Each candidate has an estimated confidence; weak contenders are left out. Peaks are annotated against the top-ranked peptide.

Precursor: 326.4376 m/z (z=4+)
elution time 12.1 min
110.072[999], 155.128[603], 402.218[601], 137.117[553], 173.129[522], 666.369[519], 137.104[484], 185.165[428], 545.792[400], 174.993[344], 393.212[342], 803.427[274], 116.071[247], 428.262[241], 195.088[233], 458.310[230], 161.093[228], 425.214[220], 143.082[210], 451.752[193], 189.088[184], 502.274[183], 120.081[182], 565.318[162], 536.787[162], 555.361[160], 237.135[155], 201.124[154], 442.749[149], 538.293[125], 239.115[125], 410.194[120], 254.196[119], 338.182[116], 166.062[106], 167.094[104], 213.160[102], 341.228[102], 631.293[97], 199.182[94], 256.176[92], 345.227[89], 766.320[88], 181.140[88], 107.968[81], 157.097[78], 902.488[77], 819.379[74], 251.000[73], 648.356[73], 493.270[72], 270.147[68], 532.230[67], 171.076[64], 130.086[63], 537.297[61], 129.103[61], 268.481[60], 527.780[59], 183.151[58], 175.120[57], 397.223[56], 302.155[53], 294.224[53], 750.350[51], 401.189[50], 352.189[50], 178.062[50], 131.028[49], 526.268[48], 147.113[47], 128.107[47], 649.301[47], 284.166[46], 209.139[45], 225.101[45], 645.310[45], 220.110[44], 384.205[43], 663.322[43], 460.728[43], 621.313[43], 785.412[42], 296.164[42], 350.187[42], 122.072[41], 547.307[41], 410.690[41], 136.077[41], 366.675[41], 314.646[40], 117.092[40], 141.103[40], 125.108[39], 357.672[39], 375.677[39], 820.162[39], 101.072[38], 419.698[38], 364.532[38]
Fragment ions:
  155.128 y1 +K[+8.0142]
  254.196 y2 +V
  341.228 y3 +S
  428.262 y4 +S
  565.318 y5 +H
  666.369 y6 +T
  803.427 y7 +H
  402.218 y7++
  268.481 y7+++
  902.488 y8 +V
  451.752 y8++
  502.274 y9++ +T
  545.792 y10++ +S
  213.160 b2 +VL
  137.117 y1-H2O
  547.307 y5-H2O
  648.356 y6-H2O
  785.412 y7-H2O
  393.212 y7-H2O++
  442.749 y8-H2O++
  493.270 y9-H2O++
  536.787 y10-H2O++
  185.165 a2
  161.093 int ST-CO
  171.076 int ST-H2O
  173.129 int LS-CO
  189.088 int ST
  201.124 int LS
  209.139 int VH-CO
  225.101 int HS
  237.135 int VH
  239.115 int HT
  338.182 int TVH
  425.214 int STVH
  110.072 imm H
Proposed peptide: VLSTVHTHSSVK[+8.0142], probability 99%
Calculated mass: 1301.7183 Da | Mass error: +2.3 ppm | Explained intensity: 61% | Cleavages seen: 10 of 11 | Taxon: Homo sapiens | Observed mass: 1301.721 Da | Order not fixed by the main ion series: V1-L2

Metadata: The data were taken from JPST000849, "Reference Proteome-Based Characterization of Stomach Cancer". Material from Homo sapiens was analysed. Gastric cancer cell lysates mixed with a heavy SILAC-labelled reference proteome, digested, peptides fractionated, and fractions analysed by LC-MS/MS on a Q Exactive. Recorded for this sample: strain: SNU-16; material: cells; health: stomach cancer; fraction: fraction 6. Proteins were digested with trypsin. Data were collected with HCD fragmentation on Q Exactive.